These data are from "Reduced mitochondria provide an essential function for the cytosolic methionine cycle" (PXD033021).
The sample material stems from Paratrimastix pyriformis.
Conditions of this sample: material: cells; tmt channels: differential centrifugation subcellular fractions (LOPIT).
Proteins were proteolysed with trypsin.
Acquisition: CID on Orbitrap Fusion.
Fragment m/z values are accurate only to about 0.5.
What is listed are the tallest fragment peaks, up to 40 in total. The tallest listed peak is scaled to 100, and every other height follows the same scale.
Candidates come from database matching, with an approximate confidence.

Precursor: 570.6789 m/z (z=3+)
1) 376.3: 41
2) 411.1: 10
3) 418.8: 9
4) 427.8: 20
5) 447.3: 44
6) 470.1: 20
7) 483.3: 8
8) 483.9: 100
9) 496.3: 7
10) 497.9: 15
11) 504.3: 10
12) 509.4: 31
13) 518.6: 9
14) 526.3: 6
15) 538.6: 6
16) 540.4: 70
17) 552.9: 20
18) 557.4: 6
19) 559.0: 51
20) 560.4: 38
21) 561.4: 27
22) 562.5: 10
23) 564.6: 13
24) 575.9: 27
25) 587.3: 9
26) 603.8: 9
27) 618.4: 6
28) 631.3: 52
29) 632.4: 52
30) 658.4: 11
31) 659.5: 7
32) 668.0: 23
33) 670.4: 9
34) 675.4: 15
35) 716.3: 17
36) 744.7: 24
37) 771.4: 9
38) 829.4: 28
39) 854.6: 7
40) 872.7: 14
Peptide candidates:
  [+229.1629]-ELDELHLAIAK[+229.1629]: 99%
Modifications: a TMT 6/10/11-plex tag on the N-terminus and a TMT 6/10/11-plex tag on K11
Error: +1.1 ppm
Bonds covered: 8 of 10
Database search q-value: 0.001
Residues whose order the peaks leave open: E1-D3
Fragment matches: 376.3 is y1; 447.3 is y2; 483.9 is b6^2; 497.9 is y7^2; 540.4 is b7^2; 560.4 is y3; 575.9 is b8^2; 587.3 is b3; 631.3 is y4; 632.4 is b9^2; 716.3 is b4; 829.4 is b5